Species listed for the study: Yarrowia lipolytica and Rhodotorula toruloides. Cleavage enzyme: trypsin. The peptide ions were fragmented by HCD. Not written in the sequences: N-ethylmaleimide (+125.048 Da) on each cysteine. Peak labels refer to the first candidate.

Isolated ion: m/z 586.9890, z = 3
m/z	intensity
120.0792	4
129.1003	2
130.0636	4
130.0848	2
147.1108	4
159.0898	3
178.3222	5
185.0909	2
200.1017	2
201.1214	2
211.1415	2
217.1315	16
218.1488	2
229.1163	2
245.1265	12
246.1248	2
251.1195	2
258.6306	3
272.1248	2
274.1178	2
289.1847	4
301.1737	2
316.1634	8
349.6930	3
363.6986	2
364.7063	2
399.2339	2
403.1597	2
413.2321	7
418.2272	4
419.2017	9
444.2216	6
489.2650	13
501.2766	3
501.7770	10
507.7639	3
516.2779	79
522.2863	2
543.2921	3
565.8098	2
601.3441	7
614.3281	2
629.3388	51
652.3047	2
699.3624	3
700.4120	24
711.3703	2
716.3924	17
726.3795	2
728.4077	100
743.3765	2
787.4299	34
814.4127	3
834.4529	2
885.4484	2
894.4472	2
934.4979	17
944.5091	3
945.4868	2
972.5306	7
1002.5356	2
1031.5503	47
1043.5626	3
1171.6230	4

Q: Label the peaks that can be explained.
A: 728.4077: b6, 516.2779: y10^2+, 629.3388: b5, 1031.5503: y10, 787.4299: y8, 700.4120: a6, 934.4979: y9, 716.3924: y7, 217.1315: internal-FP-CO, 489.2650: y5, 245.1265: internal-FP, 419.2017: b3, 316.1634: internal-PFA, 413.2321: b7^2+, 601.3441: a5, 972.5306: b8, 444.2216: internal-PFAQ, 147.1108: y1, 418.2272: y4, 1171.6230: b10, 120.0792: imm(F), 289.1847: y3, 349.6930: y7-H2O^2+, 699.3624: y7-NH3, 258.6306: b4^2+, 507.7639: y10-NH3^2+, 1043.5626: b9, 543.2921: internal-PFAQV, 364.7063: b6^2+, 522.2863: b9^2+, 129.1003: y1-H2O, 272.1248: internal-AEA, 200.1017: internal-AQ, 201.1214: y2-NH3, 218.1488: y2, 614.3281: internal-PFAQVA, 130.0848: y1-NH3, 565.8098: y11^2+, 211.1415: internal-PL

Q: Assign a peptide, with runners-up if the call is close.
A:
* DRFPLVPFAQVAEAAK - 99%

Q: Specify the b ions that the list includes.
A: b3, b4, b5, b6, b7, b8, b9 and b10.